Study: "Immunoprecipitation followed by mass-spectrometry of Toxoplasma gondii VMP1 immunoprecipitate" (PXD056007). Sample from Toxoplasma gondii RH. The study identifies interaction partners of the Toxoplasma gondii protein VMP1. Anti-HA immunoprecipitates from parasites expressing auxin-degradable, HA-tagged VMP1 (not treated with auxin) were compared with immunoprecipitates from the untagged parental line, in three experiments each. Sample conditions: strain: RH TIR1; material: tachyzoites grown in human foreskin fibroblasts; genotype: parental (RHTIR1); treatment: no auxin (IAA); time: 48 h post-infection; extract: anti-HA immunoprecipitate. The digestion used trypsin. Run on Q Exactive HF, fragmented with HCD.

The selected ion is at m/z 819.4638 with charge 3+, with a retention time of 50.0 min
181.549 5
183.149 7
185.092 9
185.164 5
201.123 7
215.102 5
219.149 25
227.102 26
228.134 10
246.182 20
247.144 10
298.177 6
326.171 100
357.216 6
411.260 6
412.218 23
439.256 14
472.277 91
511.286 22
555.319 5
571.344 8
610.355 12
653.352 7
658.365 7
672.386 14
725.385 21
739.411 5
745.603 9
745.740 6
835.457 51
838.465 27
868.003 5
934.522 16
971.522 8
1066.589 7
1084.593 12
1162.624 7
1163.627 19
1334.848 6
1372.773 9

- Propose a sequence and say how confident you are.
  FVPSVQVVDLPLDLVYTVPEVK (prob. 99%)

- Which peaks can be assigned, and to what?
  185.092,PS internal
201.123,TV internal
215.102,VD internal
219.149,a2
227.102,PE internal
228.134,VQ internal
246.182,y2
247.144,b2
298.177,TVP internal
326.171,DLP internal
357.216,y3-H2O
412.218,PSVQ internal
439.256,DLPL internal
472.277,y4
511.286,PSVQV internal
571.344,y5
610.355,PSVQVV internal
658.365,b6
672.386,y6
739.411,b7-H2O
835.457,y7
934.522,y8
971.522,b9
1066.589,b10-H2O
1084.593,b10
1162.624,y10
1372.773,y12

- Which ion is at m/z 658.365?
  Peak at m/z 658.365, assigned b6: the first 6 residues (FVPSVQ), charge 1+.